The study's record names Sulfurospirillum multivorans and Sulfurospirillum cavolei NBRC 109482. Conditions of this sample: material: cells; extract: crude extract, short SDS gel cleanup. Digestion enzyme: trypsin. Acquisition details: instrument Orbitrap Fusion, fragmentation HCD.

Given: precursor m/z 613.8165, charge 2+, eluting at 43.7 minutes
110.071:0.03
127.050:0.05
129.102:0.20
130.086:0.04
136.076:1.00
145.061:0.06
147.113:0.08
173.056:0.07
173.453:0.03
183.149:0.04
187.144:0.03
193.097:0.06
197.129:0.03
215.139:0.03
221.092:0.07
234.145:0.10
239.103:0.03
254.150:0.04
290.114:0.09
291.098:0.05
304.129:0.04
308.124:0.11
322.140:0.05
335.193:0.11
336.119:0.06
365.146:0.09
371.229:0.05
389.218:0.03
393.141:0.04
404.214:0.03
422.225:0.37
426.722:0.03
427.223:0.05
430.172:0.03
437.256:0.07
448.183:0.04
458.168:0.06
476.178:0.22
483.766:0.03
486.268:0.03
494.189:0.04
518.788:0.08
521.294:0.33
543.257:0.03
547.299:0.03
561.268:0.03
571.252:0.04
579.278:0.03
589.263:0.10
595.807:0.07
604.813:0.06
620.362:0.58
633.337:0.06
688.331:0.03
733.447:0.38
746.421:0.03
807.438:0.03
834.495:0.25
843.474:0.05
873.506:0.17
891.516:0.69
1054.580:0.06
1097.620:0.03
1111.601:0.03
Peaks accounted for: y1 +K (147.113); y2 +S (234.145); y3 +T (335.193); y4 +S (422.225); y5 +V (521.294); y6 +V (620.362); y7 +I (733.447); y8 +T (834.495); y9 +G (891.516); y10 +Y (1054.580); y11 +G (1111.601); b2 +N(deam)G (173.056); b3 +Y (336.119); b4 +G (393.141); b5 +T (494.189); y1-H2O (129.102); y1-NH3 (130.086); y4-H2O (404.214); y9-H2O (873.506); y9-H2O++ (437.256); y10-H2O++ (518.788); y11-H2O++ (547.299); b5-H2O (476.178); b6-H2O (589.263); b7-H2O (688.331); a2 (145.061); a3 (308.124); a4 (365.146); p-H2O++ (604.813); TI-CO internal (187.144); GY-CO internal (193.097); TI-H2O internal (197.129); TI internal (215.139); GY internal (221.092); YGT-H2O internal (304.129); YGT internal (322.140); GTIV internal (371.229); Y immonium (136.076)
Ranking: {"N(deam)GYGTIVVSTSK": "confident, 99%"}
PTMs: deamidation on N1
Matched intensity: 85%
Bond coverage: 11 of 11
Organism: Sulfurospirillum multivorans
Neutral mass: 1225.618 Da
Order not fixed by the main ion series: none